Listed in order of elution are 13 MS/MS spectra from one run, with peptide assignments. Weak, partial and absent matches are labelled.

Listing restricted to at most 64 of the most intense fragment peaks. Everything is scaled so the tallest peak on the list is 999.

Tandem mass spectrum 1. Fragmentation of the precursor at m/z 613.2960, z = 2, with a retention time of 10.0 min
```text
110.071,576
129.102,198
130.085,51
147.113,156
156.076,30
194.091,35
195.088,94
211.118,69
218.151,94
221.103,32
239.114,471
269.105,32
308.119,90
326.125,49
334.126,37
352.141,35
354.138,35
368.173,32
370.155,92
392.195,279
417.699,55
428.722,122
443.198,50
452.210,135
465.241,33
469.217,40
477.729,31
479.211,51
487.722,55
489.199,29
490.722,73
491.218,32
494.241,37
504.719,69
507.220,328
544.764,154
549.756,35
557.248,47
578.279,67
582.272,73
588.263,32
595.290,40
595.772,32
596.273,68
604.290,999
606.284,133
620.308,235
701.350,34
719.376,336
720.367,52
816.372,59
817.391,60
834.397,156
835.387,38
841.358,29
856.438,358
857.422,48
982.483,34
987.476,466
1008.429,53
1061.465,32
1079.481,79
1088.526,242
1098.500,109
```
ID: HTMHVIDC[+71.0371]AK
Match probability: 0.90
Also possible: nothing close
Species: Cellulophaga lytica
Observed mass: 1224.577 Da
Identified fragments: H immonium = 110.071 | y1-H2O = 129.102 | y1-NH3 = 130.085 | y1 = 147.113 | a2 = 211.118 | y2 = 218.151 | b2-H2O = 221.103 | b2 = 239.114 | int. MH = 269.105 | b3-H2O = 352.141 | int. MHV = 368.173 | b3 = 370.155 | y3 = 392.195 | b7^2+ = 417.699 | y7^2+ = 428.722 | b4-H2O = 489.199 | y8^2+ = 494.241 | b8^2+ = 504.719 | b4 = 507.220 | y9^2+ = 544.764 | precursor-H2O^2+ = 604.290 | b5 = 606.284 | y5 = 620.308 | b6-H2O = 701.350 | b6 = 719.376 | b7 = 834.397 | y7 = 856.438 | y8 = 987.476 | b8 = 1008.429 | b9-H2O = 1061.465 | b9 = 1079.481 | y9 = 1088.526

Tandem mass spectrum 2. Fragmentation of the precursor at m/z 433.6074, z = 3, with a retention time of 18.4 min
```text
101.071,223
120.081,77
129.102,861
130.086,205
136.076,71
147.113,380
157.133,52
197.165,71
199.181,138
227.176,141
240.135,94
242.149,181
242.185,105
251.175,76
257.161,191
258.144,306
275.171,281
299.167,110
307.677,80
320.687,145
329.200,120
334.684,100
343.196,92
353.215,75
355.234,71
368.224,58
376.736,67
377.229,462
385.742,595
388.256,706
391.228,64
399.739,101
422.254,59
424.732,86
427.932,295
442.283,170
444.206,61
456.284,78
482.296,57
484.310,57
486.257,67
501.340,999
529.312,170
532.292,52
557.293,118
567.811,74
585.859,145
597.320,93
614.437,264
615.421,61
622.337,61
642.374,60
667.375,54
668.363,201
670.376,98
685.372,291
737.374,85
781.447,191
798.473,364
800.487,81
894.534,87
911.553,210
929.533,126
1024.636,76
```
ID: KLKEDALLLQK
Match probability: 0.99
Also possible: nothing close
PTMs: none
Intensity explained: 71%
Species: Cellulophaga lytica
Observed mass: 1297.800 Da
Identified fragments: Q immonium = 101.071 | y1-H2O = 129.102 | y1-NH3 = 130.086 | y1 = 147.113 | int. LL-CO = 199.181 | int. LL = 227.176 | int. LQ = 242.149 | b2 = 242.185 | y4^2+ = 251.175 | y2-H2O = 257.161 | y2-NH3 = 258.144 | y2 = 275.171 | b5-NH3^2+ = 299.167 | b5^2+ = 307.677 | b6-NH3^2+ = 334.684 | b6^2+ = 343.196 | y9^3+ = 353.215 | int. LLQ = 355.234 | y3 = 388.256 | b7-NH3^2+ = 391.228 | b7^2+ = 399.739 | precursor-NH3^3+ = 427.932 | int. KEDA = 444.206 | b8^2+ = 456.284 | b4-NH3 = 482.296 | y4-NH3 = 484.310 | int. LKED = 486.257 | y4 = 501.340 | y9^2+ = 529.312 | y10^2+ = 585.859 | b5-NH3 = 597.320 | b6-H2O = 667.375 | b6-NH3 = 668.363 | b7-NH3 = 781.447 | b7 = 798.473 | y7 = 800.487 | b8-NH3 = 894.534 | b8 = 911.553 | y8 = 929.533 | b9 = 1024.636

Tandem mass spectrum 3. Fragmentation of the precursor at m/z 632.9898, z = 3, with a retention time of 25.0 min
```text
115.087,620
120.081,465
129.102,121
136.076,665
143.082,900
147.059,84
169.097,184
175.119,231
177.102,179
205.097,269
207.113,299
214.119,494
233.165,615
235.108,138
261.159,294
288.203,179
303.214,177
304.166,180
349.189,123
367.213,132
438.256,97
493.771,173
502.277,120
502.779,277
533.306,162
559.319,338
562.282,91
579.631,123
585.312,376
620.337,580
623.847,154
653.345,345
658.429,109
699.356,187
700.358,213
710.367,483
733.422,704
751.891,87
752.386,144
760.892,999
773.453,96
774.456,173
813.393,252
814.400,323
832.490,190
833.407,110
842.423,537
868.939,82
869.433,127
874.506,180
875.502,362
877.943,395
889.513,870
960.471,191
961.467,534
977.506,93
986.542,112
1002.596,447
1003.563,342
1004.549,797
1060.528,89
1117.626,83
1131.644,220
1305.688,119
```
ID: AAAYTNC[+71.0371]ELGVLSTEKR
Match probability: 0.90
Also possible: nothing close
Species: Cellulophaga lytica
Observed mass: 1895.948 Da
Identified fragments: a2 = 115.087 | Y immonium = 136.076 | b2 = 143.082 | y1 = 175.119 | int. AY-CO = 207.113 | b3 = 214.119 | int. AY = 235.108 | y2 = 303.214 | y6^2+ = 367.213 | y4 = 533.306 | y5 = 620.337 | y11^2+ = 653.345 | y12^2+ = 710.367 | y6 = 733.422 | y13-H2O^2+ = 751.891 | y13-NH3^2+ = 752.386 | y13^2+ = 760.892 | y7 = 832.490 | y14^2+ = 842.423 | y15-H2O^2+ = 868.939 | y15-NH3^2+ = 869.433 | y15^2+ = 877.943 | y8 = 889.513 | y9 = 1002.596 | y10 = 1131.644 | y11 = 1305.688
Likely also present: GFVFNNPNAQR (2+, m/z 632.32): b2 = 205.097 | b3 = 304.166 | y5 = 585.312 | y6 = 699.356 | y7 = 813.393 | y8 = 960.471

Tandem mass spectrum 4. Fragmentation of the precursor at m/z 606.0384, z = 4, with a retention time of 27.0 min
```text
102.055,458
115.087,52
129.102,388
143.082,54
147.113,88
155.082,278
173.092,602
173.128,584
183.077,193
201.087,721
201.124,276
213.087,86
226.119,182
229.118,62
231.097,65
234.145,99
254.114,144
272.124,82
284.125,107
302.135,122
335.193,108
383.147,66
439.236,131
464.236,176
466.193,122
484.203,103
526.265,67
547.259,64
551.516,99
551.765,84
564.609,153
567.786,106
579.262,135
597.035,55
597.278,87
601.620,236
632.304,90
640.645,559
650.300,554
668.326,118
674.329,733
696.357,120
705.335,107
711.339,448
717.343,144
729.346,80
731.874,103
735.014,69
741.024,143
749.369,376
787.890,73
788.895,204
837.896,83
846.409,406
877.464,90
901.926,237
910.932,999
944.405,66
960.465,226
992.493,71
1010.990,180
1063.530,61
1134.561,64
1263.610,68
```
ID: EAAETVEDNAKEAADKVADETSK
Match probability: 0.99
Also possible: nothing close
PTMs: none
Intensity explained: 83%
Species: Cellulophaga lytica
Observed mass: 2420.124 Da
Identified fragments: a1 = 102.055 | int. AA-CO = 115.087 | y1-H2O = 129.102 | int. AA = 143.082 | y1 = 147.113 | a2 = 173.092 | int. TV-CO = 173.128 | b2-H2O = 183.077 | b2 = 201.087 | int. TV = 201.124 | int. ET-H2O = 213.087 | int. VE = 229.118 | int. ET = 231.097 | y2 = 234.145 | b3-H2O = 254.114 | b3 = 272.124 | int. AET-H2O = 284.125 | int. AET = 302.135 | y3 = 335.193 | y8^2+ = 439.236 | y4 = 464.236 | b5-H2O = 484.203 | y15^3+ = 526.265 | y16^3+ = 564.609 | y11^2+ = 567.786 | y5 = 579.262 | y12^2+ = 632.304 | y18^3+ = 640.645 | y6 = 650.300 | y19^3+ = 674.329 | y13^2+ = 696.357 | y20^3+ = 717.343 | y14^2+ = 731.874 | y21^3+ = 741.024 | y7 = 749.369 | y15^2+ = 788.895 | y16-NH3^2+ = 837.896 | y16^2+ = 846.409 | y8 = 877.464 | y17-H2O^2+ = 901.926 | y17^2+ = 910.932 | y18^2+ = 960.465 | y9 = 992.493 | y19^2+ = 1010.990 | y10 = 1063.530 | y11 = 1134.561 | y12 = 1263.610

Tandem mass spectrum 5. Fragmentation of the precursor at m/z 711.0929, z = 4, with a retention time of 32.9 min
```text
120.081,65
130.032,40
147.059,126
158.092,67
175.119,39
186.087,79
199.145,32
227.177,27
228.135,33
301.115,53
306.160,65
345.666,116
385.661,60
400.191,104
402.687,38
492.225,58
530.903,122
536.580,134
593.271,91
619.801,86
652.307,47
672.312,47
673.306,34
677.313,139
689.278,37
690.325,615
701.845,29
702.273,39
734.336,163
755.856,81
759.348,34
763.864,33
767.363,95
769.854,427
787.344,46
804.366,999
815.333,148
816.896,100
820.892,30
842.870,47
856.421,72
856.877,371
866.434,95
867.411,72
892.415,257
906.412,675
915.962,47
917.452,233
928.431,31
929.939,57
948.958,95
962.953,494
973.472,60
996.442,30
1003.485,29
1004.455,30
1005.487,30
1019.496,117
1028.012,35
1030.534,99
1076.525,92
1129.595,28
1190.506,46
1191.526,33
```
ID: RQDGSYIRFDDNAC[+71.0371]VLLNPTGEMR
Match probability: 0.90
Also possible: nothing close
Species: Cellulophaga lytica
Observed mass: 2840.342 Da
Identified fragments: F immonium = 120.081 | y1-NH3 = 158.092 | y1 = 175.119 | int. NA = 186.087 | int. LL = 227.177 | int. LN = 228.135 | int. QDG = 301.115 | y2 = 306.160 | y6^2+ = 345.666 | b3 = 400.191 | y7^2+ = 402.687 | y4 = 492.225 | y5 = 593.271 | b10^2+ = 619.801 | y6-H2O = 672.312 | b11^2+ = 677.313 | y6 = 690.325 | b12^2+ = 734.336 | b13^2+ = 769.854 | y7-NH3 = 787.344 | y7 = 804.366 | b14^2+ = 856.877 | b15^2+ = 906.412 | y8 = 917.452 | b16^2+ = 962.953 | b17^2+ = 1019.496 | y9 = 1030.534 | b18^2+ = 1076.525 | y10 = 1129.595

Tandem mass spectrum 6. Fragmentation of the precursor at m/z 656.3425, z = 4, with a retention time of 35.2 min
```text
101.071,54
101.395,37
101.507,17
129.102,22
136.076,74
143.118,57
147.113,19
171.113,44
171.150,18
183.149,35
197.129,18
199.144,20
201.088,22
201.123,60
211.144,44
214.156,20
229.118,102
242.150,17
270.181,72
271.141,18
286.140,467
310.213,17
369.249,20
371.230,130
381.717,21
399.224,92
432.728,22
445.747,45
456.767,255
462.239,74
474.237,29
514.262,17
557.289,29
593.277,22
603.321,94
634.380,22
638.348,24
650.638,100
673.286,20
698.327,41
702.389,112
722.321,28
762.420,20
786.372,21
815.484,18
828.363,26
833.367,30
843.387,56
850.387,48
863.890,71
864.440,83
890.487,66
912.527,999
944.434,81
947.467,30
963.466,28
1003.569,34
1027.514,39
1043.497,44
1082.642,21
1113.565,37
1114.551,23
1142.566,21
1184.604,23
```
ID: AAQTLRDDLELVNGVYPEFSKEK
Match probability: 0.90
Also possible: nothing close
PTMs: none
Intensity explained: 10%
Species: Cellulophaga lytica
Observed mass: 2621.341 Da
Identified fragments: Q immonium = 101.071 | y1-H2O = 129.102 | Y immonium = 136.076 | y1 = 147.113 | b3 = 271.141 | y7^2+ = 432.728 | y8^2+ = 514.262 | b10^2+ = 557.289 | y5 = 638.348 | y7 = 864.440 | y8 = 1027.514 | b10 = 1113.565
Likely also present: DLGIPIVGVNTGR (2+, m/z 655.88): b2 = 229.118 | b3 = 286.140 | b4 = 399.224 | y6 = 603.321 | y7 = 702.389 | y9 = 912.527 | y11 = 1082.642

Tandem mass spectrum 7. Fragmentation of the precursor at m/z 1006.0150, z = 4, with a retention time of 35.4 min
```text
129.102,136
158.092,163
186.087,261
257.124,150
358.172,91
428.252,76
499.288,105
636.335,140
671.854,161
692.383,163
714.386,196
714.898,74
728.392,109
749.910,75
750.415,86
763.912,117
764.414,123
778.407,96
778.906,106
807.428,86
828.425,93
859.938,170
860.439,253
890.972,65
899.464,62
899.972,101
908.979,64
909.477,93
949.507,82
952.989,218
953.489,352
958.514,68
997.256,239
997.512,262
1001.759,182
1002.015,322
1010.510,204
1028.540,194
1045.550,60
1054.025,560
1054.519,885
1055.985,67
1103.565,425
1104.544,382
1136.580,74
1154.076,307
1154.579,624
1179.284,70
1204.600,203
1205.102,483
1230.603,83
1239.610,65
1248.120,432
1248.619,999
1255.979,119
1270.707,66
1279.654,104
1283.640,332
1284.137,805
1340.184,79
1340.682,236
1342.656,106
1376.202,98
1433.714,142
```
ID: NAATEKVNSLKDALASTTVSDSVYGDLTRPGQPMSIGAR
Match probability: 0.99
Also possible: nothing close
PTMs: none
Intensity explained: 82%
Species: Cellulophaga lytica
Observed mass: 4020.031 Da
Identified fragments: a2 = 158.092 | b2 = 186.087 | b3 = 257.124 | b4 = 358.172 | int. LKDA = 428.252 | b12^2+ = 636.335 | b13^2+ = 671.854 | y13^2+ = 692.383 | b7 = 714.386 | b14^2+ = 728.392 | b15^2+ = 763.912 | b15^2+ isotope = 764.414 | y15^2+ = 778.407 | y15^2+ isotope = 778.906 | b16^2+ = 807.428 | b8 = 828.425 | y16^2+ = 859.938 | y16^2+ isotope = 860.439 | b18-H2O^2+ = 899.464 | b18-NH3^2+ = 899.972 | y17^2+ = 909.477 | b19-NH3^2+ = 949.507 | y18^2+ = 952.989 | y18^2+ isotope = 953.489 | precursor-NH3^4+ = 1001.759 | precursor-NH3^4+ isotope = 1002.015 | y19^2+ = 1010.510 | b10 = 1028.540 | y20^2+ = 1054.025 | y20^2+ isotope = 1054.519 | y21^2+ = 1103.565 | y22^2+ = 1154.076 | y22^2+ isotope = 1154.579 | y23^2+ = 1204.600 | y23^2+ isotope = 1205.102 | y24-NH3^2+ = 1239.610 | y24^2+ = 1248.120 | y24^2+ isotope = 1248.619 | y25^2+ = 1283.640 | y25^2+ isotope = 1284.137 | y26^2+ = 1340.184 | y26^2+ isotope = 1340.682 | b27^2+ = 1376.202

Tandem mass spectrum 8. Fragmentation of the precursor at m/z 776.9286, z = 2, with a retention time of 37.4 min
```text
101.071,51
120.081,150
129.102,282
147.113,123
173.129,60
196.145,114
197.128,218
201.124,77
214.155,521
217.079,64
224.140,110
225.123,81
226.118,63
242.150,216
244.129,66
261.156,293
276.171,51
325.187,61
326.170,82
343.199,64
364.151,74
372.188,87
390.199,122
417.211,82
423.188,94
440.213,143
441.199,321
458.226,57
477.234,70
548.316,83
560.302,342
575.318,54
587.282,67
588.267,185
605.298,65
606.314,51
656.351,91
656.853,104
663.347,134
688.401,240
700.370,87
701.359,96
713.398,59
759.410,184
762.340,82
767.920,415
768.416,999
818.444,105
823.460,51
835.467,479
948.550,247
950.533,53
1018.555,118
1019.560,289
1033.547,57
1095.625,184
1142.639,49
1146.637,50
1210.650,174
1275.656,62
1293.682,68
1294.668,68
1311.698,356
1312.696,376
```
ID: QLTDFIFKGIENK
Match probability: 0.90
Also possible: nothing close
PTMs: none
Intensity explained: 80%
Species: Cellulophaga lytica
Observed mass: 1551.843 Da
Identified fragments: a1 = 101.071 | F immonium = 120.081 | y1-H2O = 129.102 | y1 = 147.113 | a2 = 214.155 | b2-H2O = 224.140 | b2-NH3 = 225.123 | b2 = 242.150 | y2-NH3 = 244.129 | y2 = 261.156 | int. FK = 276.171 | b3-H2O = 325.187 | b3-NH3 = 326.170 | b3 = 343.199 | int. TDF = 364.151 | y3-H2O = 372.188 | y3 = 390.199 | b4-H2O = 440.213 | b4-NH3 = 441.199 | b4 = 458.226 | int. LTDF = 477.234 | y9^2+ = 548.316 | y5 = 560.302 | b5-H2O = 587.282 | b5-NH3 = 588.267 | b5 = 605.298 | y11^2+ = 656.351 | y11^2+ isotope = 656.853 | y6 = 688.401 | b6-H2O = 700.370 | b6-NH3 = 701.359 | precursor-H2O^2+ = 767.920 | precursor-NH3^2+ = 768.416 | y7-NH3 = 818.444 | y7 = 835.467 | y8 = 948.550 | b9-NH3 = 1033.547 | y9 = 1095.625 | y10 = 1210.650 | b11-NH3 = 1275.656 | y11-H2O = 1293.682 | y11-NH3 = 1294.668 | y11 = 1311.698 | y11 isotope = 1312.696

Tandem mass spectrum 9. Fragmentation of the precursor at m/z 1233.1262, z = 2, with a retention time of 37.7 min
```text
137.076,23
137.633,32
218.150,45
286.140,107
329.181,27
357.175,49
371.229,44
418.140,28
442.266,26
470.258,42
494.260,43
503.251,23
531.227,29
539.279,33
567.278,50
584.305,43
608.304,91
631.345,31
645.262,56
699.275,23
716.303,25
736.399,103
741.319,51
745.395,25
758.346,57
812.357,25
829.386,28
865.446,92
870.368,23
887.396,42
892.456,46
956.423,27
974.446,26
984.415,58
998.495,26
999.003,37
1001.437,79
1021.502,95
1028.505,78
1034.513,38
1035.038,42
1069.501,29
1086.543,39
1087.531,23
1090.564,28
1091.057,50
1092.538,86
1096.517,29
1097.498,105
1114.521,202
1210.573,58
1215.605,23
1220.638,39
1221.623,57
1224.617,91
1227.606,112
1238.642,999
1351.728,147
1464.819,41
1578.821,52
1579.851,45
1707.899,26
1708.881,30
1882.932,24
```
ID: LGDLANC[+71.0371]ENLIPLYEKNFEAK
Match probability: 0.90
Also possible: nothing close
Species: Cellulophaga lytica
Observed mass: 2464.238 Da
Identified fragments: y2 = 218.150 | b3 = 286.140 | y3-H2O = 329.181 | int. ENL = 357.175 | int. NC[+71.0371]E = 418.140 | a5 = 442.266 | b5 = 470.258 | y4 = 494.260 | int. PLYE = 503.251 | int. C[+71.0371]ENL = 531.227 | b6-NH3 = 567.278 | b6 = 584.305 | y5 = 608.304 | int. PLYEK = 631.345 | y6 = 736.399 | b7-NH3 = 741.319 | b7 = 758.346 | y7 = 865.446 | b8-NH3 = 870.368 | b8 = 887.396 | b9-NH3 = 984.415 | y16^2+ = 998.495 | y16^2+ isotope = 999.003 | b9 = 1001.437 | y8 = 1028.505 | y18^2+ = 1090.564 | y18^2+ isotope = 1091.057 | b10-H2O = 1096.517 | b10-NH3 = 1097.498 | b10 = 1114.521 | b11-NH3 = 1210.573 | y10-H2O = 1220.638 | y10-NH3 = 1221.623 | precursor-NH3^2+ = 1224.617 | b11 = 1227.606 | y10 = 1238.642 | y11 = 1351.728 | y12 = 1464.819 | y14 = 1707.899

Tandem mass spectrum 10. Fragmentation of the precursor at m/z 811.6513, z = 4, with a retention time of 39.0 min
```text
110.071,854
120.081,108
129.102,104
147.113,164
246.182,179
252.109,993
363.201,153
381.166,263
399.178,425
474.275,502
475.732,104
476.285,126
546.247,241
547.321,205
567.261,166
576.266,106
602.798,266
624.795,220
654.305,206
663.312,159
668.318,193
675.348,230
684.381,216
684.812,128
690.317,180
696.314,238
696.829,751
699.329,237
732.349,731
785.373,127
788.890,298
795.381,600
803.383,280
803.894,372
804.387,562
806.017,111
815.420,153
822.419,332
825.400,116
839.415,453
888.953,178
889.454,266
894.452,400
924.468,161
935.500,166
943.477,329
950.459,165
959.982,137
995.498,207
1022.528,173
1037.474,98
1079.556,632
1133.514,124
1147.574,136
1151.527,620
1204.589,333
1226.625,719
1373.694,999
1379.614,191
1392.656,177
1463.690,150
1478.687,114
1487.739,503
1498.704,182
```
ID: LGHC[+71.0371]DVVVTGGSEAAVTIAGMGGFGAMHALSTR
Match probability: 0.90
Also possible: nothing close
Species: Cellulophaga lytica
Observed mass: 3242.576 Da
Identified fragments: H immonium = 110.071 | F immonium = 120.081 | y3 = 363.201 | y4 = 476.285 | y5 = 547.321 | y12^2+ = 602.798 | b13-H2O^2+ = 654.305 | b13^2+ = 663.312 | y13^2+ = 668.318 | y6 = 684.381 | b6 = 696.314 | y14^2+ = 696.829 | y15^2+ = 732.349 | y16^2+ = 788.890 | b7 = 795.381 | y7 = 815.420 | b17-H2O^2+ = 825.400 | y17^2+ = 839.415 | y18^2+ = 888.953 | y18^2+ isotope = 889.454 | b8 = 894.452 | y19^2+ = 924.468 | y9 = 943.477 | y20^2+ = 959.982 | b9 = 995.498 | y11 = 1147.574 | y12 = 1204.589 | y14 = 1392.656 | y15 = 1463.690

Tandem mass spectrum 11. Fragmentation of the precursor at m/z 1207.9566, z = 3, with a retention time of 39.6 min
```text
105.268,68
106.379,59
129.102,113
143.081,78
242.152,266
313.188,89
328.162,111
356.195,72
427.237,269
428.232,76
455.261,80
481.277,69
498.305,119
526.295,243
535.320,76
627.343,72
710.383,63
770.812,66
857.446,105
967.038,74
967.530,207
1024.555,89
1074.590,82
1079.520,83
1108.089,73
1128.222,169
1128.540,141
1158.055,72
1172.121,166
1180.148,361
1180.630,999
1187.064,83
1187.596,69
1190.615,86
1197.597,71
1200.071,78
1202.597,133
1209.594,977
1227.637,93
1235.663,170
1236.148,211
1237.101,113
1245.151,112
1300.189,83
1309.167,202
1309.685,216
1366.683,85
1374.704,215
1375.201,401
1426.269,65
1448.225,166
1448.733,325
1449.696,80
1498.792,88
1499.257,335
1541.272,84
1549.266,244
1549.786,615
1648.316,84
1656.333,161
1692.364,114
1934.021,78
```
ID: AAVAGGVTTFMEQPNTNPQTTTIEKLEEKFAVAK
Match probability: 0.90
Also possible: nothing close
PTMs: none
Intensity explained: 22%
Species: Cellulophaga lytica
Observed mass: 3620.848 Da
Identified fragments: y1-H2O = 129.102 | b2 = 143.081 | b3 = 242.152 | b4 = 313.188 | b6 = 427.237 | a7 = 498.305 | b7 = 526.295 | y5 = 535.320 | b8 = 627.343 | b9-H2O = 710.383 | b10-H2O = 857.446 | y17^2+ = 967.038 | y19^2+ = 1074.590 | y21^2+ = 1180.148 | y22-NH3^2+ = 1235.663 | y23-NH3^2+ = 1300.189

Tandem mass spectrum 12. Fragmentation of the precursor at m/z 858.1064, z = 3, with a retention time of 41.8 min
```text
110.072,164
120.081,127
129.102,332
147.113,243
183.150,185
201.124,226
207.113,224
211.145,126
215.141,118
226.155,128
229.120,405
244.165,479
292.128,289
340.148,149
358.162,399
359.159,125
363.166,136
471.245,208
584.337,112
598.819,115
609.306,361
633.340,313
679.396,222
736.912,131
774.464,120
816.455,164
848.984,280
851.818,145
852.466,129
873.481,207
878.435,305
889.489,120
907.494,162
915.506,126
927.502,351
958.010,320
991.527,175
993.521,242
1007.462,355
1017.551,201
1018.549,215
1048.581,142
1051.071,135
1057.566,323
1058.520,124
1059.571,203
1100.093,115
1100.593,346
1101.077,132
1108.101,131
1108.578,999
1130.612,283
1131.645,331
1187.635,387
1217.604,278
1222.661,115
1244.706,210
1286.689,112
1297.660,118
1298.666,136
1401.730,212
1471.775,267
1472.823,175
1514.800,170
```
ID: IDETGAATGEIIDVSNAVDDLTKPK
Match probability: 0.99
Also possible: nothing close
PTMs: none
Intensity explained: 37%
Species: Cellulophaga lytica
Observed mass: 2571.297 Da
Identified fragments: y1-H2O = 129.102 | y1 = 147.113 | a2 = 201.124 | y2-H2O = 226.155 | b2 = 229.120 | y2 = 244.165 | b3-H2O = 340.148 | b3 = 358.162 | int. ETGA = 359.159 | int. EIID = 471.245 | y7 = 816.455 | y17^2+ = 907.494 | y8 = 915.506 | y18^2+ = 958.010 | y19^2+ = 993.521 | y21^2+ = 1057.566 | b11 = 1058.520 | y10 = 1100.593 | y11 = 1187.635 | y12 = 1286.689 | y13 = 1401.730 | y14 = 1514.800

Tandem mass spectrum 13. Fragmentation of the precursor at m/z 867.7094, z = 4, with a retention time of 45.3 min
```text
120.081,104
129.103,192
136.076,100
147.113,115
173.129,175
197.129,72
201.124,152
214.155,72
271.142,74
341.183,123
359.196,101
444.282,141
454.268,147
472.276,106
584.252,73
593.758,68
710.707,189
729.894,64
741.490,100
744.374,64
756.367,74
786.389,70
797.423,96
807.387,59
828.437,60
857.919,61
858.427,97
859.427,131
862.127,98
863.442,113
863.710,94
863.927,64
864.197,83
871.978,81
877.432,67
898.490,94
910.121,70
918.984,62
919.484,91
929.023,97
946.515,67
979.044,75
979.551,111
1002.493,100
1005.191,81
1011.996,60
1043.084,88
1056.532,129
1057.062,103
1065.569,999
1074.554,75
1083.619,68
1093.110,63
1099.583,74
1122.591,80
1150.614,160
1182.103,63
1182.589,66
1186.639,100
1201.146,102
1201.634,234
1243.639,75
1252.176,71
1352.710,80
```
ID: ATDAVEKDMHSVVQTISDSKELQDVLASPIIK
Match probability: 0.60
Also possible: nothing close
Observed mass: 3466.808 Da
Identified fragments: y1-H2O = 129.103 | y1 = 147.113 | b11-H2O^2+ = 584.252 | y7 = 741.490 | b14^2+ = 756.367 | b16^2+ = 863.442 | y16^2+ = 871.978 | y18^2+ = 979.044 | y18^2+ isotope = 979.551 | y19^2+ = 1043.084 | y10 = 1083.619

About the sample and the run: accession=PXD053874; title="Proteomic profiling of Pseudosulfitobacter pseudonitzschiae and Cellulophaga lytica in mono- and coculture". Species listed for the study: Cellulophaga lytica and Pseudosulfitobacter pseudonitzschiae. Recorded for this sample: material: cells from agar colonies; medium: RMAR agar (1.2% agar). enzyme=trypsin. Fragmentation was carried out by HCD, with Orbitrap Exploris 480 as the instrument.